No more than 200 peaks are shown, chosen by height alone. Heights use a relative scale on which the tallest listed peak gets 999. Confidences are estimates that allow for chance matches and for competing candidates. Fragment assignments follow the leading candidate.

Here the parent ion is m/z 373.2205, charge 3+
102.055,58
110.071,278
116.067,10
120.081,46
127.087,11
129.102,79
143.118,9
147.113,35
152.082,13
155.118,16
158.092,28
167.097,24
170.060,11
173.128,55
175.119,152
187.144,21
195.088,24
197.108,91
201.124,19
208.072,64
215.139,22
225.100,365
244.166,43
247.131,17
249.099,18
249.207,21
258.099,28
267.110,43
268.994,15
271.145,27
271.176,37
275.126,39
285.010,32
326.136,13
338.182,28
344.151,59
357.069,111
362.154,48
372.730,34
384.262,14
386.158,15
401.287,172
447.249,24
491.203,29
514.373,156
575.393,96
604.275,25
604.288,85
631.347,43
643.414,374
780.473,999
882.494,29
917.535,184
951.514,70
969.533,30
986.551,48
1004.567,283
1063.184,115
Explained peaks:
y(1)	175.119
y(3)	401.287
y(4)	514.373
y(5)	643.414
y(6)	780.473
y(7)	917.535
y(8)	1004.567
b(2)	201.124
b(3)	338.182
b(5)	604.288
y(1)-NH3	158.092
y(2)-NH3	271.176
y(3)-NH3	384.262
y(8)-H2O	986.551
a(2)	173.128
internal-SH	225.100
internal-HH-CO	247.131
internal-HE-H2O	249.099
internal-HE	267.110
internal-HH	275.126
internal-SHHE	491.203
Imm-E	102.055
Imm-H	110.071
Assignment: LSHHEILLR (high)
Modified residues: none | Elemental formula: C50H84N16O13 | Calculated mass: 1116.6404 Da | Explained intensity: 72% | Cleavages seen: 7 of 8 | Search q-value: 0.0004 | Neutral mass: 1116.640 Da | Residues the ladder does not order: none

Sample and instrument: Peptides were generated by digestion with trypsin.